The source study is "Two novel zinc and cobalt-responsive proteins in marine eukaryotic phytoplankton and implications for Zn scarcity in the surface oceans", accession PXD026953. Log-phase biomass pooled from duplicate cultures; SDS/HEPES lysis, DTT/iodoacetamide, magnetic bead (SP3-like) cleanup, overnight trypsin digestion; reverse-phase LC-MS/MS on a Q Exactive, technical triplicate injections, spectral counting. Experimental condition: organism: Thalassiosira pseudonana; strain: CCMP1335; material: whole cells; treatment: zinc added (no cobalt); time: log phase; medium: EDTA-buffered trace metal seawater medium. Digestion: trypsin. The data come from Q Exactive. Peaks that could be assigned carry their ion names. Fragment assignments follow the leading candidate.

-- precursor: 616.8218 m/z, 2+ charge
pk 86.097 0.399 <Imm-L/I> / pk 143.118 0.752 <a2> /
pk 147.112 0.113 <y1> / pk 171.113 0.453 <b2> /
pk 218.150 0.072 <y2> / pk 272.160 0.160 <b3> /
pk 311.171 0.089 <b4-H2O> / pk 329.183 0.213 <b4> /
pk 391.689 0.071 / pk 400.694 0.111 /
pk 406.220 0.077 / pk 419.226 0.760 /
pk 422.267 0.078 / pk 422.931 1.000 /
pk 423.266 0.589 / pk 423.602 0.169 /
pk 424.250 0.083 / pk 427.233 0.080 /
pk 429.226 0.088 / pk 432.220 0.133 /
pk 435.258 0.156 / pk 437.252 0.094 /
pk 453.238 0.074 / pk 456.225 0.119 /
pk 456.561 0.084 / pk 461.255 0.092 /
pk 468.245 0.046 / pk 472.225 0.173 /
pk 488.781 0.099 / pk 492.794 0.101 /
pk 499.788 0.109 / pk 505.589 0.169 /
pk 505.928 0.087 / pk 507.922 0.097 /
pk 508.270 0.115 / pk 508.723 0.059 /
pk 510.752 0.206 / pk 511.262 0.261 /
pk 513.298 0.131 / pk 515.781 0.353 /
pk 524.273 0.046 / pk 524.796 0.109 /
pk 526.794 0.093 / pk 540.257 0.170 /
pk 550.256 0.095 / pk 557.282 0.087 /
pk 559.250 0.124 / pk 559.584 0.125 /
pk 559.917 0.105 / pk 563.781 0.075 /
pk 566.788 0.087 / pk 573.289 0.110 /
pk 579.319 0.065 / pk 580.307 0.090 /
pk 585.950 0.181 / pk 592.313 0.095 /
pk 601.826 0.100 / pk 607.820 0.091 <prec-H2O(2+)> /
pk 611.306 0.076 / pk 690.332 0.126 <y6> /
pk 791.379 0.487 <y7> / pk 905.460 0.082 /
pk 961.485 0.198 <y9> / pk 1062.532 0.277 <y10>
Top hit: AVTGITEEDVAK 99%
Calculated monoisotopic mass: 1231.6296 Da; Error: -0.4 ppm; Intensity explained: 31%; Bonds covered: 7 of 11; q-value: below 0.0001; Protein: Glycine cleavage system P protein (GDCP, B8BX31); Position in protein: 828-839